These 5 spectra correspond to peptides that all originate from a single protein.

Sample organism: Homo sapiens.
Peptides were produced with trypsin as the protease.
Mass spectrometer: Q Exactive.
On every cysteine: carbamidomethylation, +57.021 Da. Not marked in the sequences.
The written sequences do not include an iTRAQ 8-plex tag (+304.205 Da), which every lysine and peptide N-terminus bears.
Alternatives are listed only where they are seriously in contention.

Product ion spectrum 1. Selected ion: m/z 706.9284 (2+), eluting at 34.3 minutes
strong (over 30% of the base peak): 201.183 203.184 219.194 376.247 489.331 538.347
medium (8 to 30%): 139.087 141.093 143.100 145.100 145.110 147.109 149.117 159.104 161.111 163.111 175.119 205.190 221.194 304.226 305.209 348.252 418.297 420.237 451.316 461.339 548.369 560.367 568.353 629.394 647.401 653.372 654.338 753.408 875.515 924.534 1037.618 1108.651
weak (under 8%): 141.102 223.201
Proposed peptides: {"ALASIDSK": "almost certain"}
Ion assignments: {"451.316": "y1", "538.347": "y2", "653.372": "y3", "924.534": "y6", "1037.618": "y7", "376.247": "b1", "489.331": "b2", "560.367": "b3", "647.401": "b4", "875.515": "b6", "629.394": "b4-H2O", "348.252": "a1", "461.339": "a2", "305.209": "cleaved tag"}

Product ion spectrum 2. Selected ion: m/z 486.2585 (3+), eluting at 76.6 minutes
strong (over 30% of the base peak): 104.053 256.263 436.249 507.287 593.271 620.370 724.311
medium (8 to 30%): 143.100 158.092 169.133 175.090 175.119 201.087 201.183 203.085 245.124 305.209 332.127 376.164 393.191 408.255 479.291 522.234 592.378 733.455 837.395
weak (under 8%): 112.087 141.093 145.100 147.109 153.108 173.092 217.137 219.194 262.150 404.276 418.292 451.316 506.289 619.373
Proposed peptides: {"MALLMAEMSR": "almost certain"}
Ion assignments: {"175.119": "y1", "262.150": "y2", "393.191": "y3", "522.234": "y4", "593.271": "y5", "724.311": "y6", "837.395": "y7", "436.249": "b1", "507.287": "b2", "620.370": "b3", "733.455": "b4", "158.092": "y1-NH3", "245.124": "y2-NH3", "376.164": "y3-NH3", "408.255": "a1", "479.291": "a2", "592.378": "a3", "173.092": "int(AE-CO)", "175.090": "int(MA-CO)", "201.087": "int(AE)", "203.085": "int(MA)", "332.127": "int(MAE)", "104.053": "M immonium", "112.087": "R-NH3 immonium"}

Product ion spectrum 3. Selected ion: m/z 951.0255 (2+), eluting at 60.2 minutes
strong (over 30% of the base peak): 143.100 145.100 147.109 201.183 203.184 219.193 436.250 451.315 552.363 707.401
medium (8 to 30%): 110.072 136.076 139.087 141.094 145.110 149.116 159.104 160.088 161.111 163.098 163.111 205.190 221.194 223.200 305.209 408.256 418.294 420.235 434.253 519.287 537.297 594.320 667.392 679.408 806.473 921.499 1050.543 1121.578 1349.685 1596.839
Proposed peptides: {"MTGLVDEAIDTK": "almost certain"}
Ion assignments: {"451.315": "y1", "552.363": "y2", "667.392": "y3", "436.250": "b1", "537.297": "b2", "594.320": "b3", "707.401": "b4", "806.473": "b5", "921.499": "b6", "1050.543": "b7", "1121.578": "b8", "1349.685": "b10", "519.287": "b2-H2O", "408.256": "a1", "679.408": "a4", "305.209": "cleaved tag"}

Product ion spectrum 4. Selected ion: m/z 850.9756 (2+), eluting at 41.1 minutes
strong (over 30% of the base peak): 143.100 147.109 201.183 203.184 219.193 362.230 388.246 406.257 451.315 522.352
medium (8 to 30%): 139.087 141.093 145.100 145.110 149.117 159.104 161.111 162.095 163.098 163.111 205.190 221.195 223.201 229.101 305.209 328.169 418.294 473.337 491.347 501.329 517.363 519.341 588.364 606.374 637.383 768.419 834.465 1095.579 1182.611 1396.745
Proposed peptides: {"TISPMVMDAK": "almost certain"}
Ion assignments: {"451.315": "y1", "522.352": "y2", "637.383": "y3", "768.419": "y4", "1095.579": "y7", "1182.611": "y8", "406.257": "b1", "519.341": "b2", "606.374": "b3", "834.465": "b5", "501.329": "b2-H2O", "588.364": "b3-H2O", "491.347": "a2", "328.169": "int(PMV)", "305.209": "cleaved tag"}

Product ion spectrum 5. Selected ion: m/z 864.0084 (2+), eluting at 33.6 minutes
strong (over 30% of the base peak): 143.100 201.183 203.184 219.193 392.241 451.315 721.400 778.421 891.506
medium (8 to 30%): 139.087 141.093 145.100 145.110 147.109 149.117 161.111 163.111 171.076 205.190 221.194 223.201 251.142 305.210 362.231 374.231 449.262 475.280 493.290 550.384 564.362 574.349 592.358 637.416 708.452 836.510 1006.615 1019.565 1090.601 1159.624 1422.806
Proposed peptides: {"STVEGIQASVK": "almost certain"}
Ion assignments: {"451.315": "y1", "550.384": "y2", "637.416": "y3", "708.452": "y4", "836.510": "y5", "1006.615": "y7", "392.241": "b1", "493.290": "b2", "592.358": "b3", "721.400": "b4", "778.421": "b5", "891.506": "b6", "1019.565": "b7", "1090.601": "b8", "475.280": "b2-H2O", "574.349": "b3-H2O", "1159.624": "b9-H2O", "564.362": "a3", "305.210": "cleaved tag"}

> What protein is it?
Vinculin (VCL, P18206).

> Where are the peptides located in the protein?
ALASIDSK (269-276), STVEGIQASVK (656-666), MTGLVDEAIDTK (709-720), TISPMVMDAK (793-802), MALLMAEMSR (994-1003).

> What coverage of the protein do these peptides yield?
4% of the protein: 51 of 1134 residues.